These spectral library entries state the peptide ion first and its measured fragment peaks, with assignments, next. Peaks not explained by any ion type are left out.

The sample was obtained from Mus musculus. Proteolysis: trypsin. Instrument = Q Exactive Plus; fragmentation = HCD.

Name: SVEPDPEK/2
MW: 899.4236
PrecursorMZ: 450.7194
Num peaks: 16
70.0649 56 Imm-P
72.0806 44 Imm-V
84.0448 13 Imm-E-H2O
84.0811 36 Imm-K-NH3
102.0552 18 Imm-E
129.1021 64 y1-H2O
130.0861 20 y1-NH3
147.1124 34 y1
159.1124 100 a2
169.0969 12 b2-H2O
187.1072 31 b2
213.0868 12 int PD
227.1030 8 int EP
373.2075 42 y3
585.2859 15 y5
696.3177 12 y6-H2O
Assignment confidence: 0.95

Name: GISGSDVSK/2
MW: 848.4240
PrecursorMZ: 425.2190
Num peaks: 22
60.0450 4 Imm-S
72.0813 7 Imm-V
84.0811 5 Imm-K-NH3
86.0968 25 Imm-L/I
88.0395 2 Imm-D
129.1020 5 y1-H2O
130.0861 3 y1-NH3
143.1176 100 a2
145.0606 3 int SG
147.1128 5 y1
171.1124 15 b2
187.1073 2 int VS
216.1344 2 y2-H2O
234.1442 13 y2
331.1602 2 y7-H2O++
333.2118 7 y3
347.1186 8 int SGSD
448.2399 2 y4
535.2714 3 y5
592.2911 6 y6
661.3148 3 y7-H2O
679.3241 30 y7
Assignment confidence: 0.99